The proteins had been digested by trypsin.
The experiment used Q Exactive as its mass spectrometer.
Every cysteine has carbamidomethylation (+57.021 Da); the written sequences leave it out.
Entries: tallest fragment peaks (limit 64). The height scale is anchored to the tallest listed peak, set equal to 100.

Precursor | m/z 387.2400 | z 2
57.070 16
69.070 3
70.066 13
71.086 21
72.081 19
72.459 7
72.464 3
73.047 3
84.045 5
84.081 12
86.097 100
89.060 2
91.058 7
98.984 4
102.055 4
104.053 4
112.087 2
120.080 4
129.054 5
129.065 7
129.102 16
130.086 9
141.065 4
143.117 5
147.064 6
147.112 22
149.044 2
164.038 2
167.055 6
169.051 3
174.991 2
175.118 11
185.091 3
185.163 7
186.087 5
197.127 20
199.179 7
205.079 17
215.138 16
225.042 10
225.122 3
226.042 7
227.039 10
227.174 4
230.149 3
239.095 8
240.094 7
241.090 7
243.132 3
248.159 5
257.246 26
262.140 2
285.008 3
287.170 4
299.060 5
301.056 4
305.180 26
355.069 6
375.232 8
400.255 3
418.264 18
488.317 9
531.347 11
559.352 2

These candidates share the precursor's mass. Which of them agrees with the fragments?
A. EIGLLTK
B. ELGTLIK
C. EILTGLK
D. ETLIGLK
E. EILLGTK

Candidate E, EILLGTK. Matching the b and y ions to the spectrum gives 4 for A, 3 for B, 4 for C, 1 for D and 6 for E.

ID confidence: confident, 99%
Fragment annotation: 147.11 is y1 +K, 248.16 is y2 +T, 305.18 is y3 +G, 418.26 is y4 +L, 531.35 is y5 +L, 243.13 is b2 +EI, 129.10 is y1-H2O, 130.09 is y1-NH3, 230.15 is y2-H2O, 287.17 is y3-H2O, 400.26 is y4-H2O, 225.12 is b2-H2O, 102.06 is a1, 215.14 is a2, 84.05 is immonium E-H2O, 84.08 is immonium K-NH3, 86.10 is immonium L/I